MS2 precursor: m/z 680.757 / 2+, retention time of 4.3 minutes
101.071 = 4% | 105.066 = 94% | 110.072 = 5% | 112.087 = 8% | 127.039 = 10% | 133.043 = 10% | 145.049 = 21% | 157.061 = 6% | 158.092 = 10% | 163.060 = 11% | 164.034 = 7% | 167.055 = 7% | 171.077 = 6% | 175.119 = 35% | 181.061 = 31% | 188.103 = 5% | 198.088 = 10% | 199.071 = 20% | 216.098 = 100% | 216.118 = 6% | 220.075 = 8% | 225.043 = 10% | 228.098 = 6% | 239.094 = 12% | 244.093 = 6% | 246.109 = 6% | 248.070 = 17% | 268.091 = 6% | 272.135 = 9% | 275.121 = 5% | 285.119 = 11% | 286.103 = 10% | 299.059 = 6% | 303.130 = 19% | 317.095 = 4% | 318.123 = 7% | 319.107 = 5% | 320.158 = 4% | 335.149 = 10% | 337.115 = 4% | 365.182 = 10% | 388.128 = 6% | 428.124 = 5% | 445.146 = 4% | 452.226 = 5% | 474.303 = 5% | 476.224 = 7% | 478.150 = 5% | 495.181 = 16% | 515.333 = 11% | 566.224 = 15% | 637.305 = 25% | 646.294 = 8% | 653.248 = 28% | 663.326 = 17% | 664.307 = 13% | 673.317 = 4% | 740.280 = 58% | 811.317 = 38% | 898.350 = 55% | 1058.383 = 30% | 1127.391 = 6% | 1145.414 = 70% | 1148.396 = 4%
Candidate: SQSC(cam)SASSAC(cam)C(cam)R, probability 0.99
PTMs: carbamidomethylation on C4, carbamidomethylation on C10 and carbamidomethylation on C11 | Formula: C47H81N19O22S3 | Matched intensity: 59% | Cleavages seen: 9 of 11 | Taxon: Chlamydomonas reinhardtii | Order not shown by the fragments: S1-Q2, S8-A9
Fragment annotation:
101.071	Q immonium
112.087	R-NH3 immonium
133.043	C(cam) immonium
158.092	y1-NH3
175.119	y1
188.103	a2
198.088	b2-H2O
199.071	b2-NH3
216.098	b2
220.075	int(SC(cam)-CO)
228.098	int(SAS-H2O)
246.109	int(SAS)
248.070	int(SC(cam))
285.119	b3-H2O
286.103	b3-NH3
303.130	b3
318.123	y2-NH3
319.107	int(C(cam)SA)
335.149	y2
445.146	b4-H2O
478.150	y3-NH3
495.181	y3
653.248	y5
740.280	y6
811.317	y7
898.350	y8
1058.383	y9
1145.414	y10

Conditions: Organism: Chlamydomonas reinhardtii. Proteolytic enzyme: trypsin. Instrument used: Q Exactive HF. Fragmentation used: HCD.